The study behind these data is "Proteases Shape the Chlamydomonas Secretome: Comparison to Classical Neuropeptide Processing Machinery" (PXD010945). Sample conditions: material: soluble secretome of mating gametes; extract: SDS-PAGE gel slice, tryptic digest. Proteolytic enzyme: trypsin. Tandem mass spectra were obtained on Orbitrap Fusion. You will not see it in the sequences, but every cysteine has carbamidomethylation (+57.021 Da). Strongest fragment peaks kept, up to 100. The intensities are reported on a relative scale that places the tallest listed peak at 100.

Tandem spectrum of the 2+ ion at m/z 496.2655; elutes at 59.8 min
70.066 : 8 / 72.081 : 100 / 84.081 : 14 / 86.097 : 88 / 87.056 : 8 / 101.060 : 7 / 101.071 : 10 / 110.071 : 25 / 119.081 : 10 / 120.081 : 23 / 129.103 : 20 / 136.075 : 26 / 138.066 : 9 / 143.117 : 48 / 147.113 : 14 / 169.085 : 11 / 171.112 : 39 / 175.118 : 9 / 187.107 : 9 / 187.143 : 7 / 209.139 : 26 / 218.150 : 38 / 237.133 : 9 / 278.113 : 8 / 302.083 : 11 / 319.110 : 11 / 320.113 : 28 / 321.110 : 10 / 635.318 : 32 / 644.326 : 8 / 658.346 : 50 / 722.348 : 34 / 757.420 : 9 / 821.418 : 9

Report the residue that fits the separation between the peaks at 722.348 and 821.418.
The residue matching the gap of 99.070 is valine (V), residue mass 99.068.

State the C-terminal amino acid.
Arginine (R).

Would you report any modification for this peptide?
Yes, it bears oxidation on M7.

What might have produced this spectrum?
GLVSAEM[+15.9949]LR, 0.98

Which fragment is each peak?
mz,ion
72.081,imm V
86.097,imm L/I
143.117,a2
171.112,b2
175.118,y1
187.107,internal VS
635.318,y5
658.346,y6-CH4SO
722.348,y6
757.420,y7-CH4SO
821.418,y7

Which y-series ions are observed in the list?
y1, y5, y6 and y7.

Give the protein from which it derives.
RRM domain-containing protein (CHLRE_07g352650v5, A0A2K3DLE6), residues 258 to 266.

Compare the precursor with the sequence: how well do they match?
The calculated m/z is 496.2657, so the error is -0.4 ppm.